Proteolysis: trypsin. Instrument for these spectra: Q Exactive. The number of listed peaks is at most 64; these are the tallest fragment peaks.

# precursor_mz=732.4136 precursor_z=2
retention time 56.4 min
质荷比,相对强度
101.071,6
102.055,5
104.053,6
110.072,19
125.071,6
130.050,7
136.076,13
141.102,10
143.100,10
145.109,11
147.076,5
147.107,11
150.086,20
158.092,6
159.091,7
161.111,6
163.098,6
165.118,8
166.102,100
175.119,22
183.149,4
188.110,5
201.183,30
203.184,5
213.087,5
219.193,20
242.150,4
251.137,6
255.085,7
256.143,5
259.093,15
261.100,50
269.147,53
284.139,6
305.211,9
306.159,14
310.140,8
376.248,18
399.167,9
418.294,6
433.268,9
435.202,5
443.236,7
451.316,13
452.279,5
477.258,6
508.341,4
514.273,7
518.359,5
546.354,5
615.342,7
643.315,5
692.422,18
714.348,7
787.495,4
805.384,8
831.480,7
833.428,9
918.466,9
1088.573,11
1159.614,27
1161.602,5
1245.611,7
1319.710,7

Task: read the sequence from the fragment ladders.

Given a precursor m/z of 732.4136 and a charge of 2+, the neutral mass equals 1462.813 Da.

y series, read from the C-terminus, beginning at water plus a proton (19.018):
y1 175.119: +156.101 = R
y2 306.159: +131.040 = M
y3 435.202: +129.043 = E
y? 805.384: +370.182 = an unassigned stretch
y? 918.466: +113.082 = L/I
y? 1088.573: +170.107 = a gap consistent with A + V, or G + L/I
From the final y ion to the whole peptide (MH+): 375.25 = A with the terminal +304.21

Stepping through the b ions from the N-terminus, beginning from a proton (1.007):
b1 376.248: +375.241 = A with the terminal +304.21
b2 433.268: +57.020 = G
b3 546.354: +113.086 = L/I
b? 787.495: +241.141 = a gap consistent with L/I + Q

b 787.495 plus y 805.384 differs from the neutral mass plus two protons by 128.05 = a gap consistent with Q, or A + G
b 787.495 plus y 435.202 differs from the neutral mass plus two protons by 242.13 = a gap consistent with E + L/I

Result: [+304.2054]-AGLL[gap 128.05][gap 242.13]EMR, incomplete where a mass is shown. L = Leu or Ile.

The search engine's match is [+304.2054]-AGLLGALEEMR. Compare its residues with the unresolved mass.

Gap 128.05 -> GA (128.059)
Gap 242.13 -> LE (242.127)
The whole peptide comes to 1462.812 Da, against 1462.813 measured.

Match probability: 99%
Identified fragments: {"y1": 175.119, "b1": 376.248, "y2": 306.159, "y10": 1088.573, "b2": 433.268, "intact tag": 305.211, "y8": 918.466, "y7": 805.384, "Imm-M": 104.053, "y1-NH3": 158.092, "Imm-E": 102.055, "y3": 435.202, "b3": 546.354, "a3": 518.359, "b6": 787.495}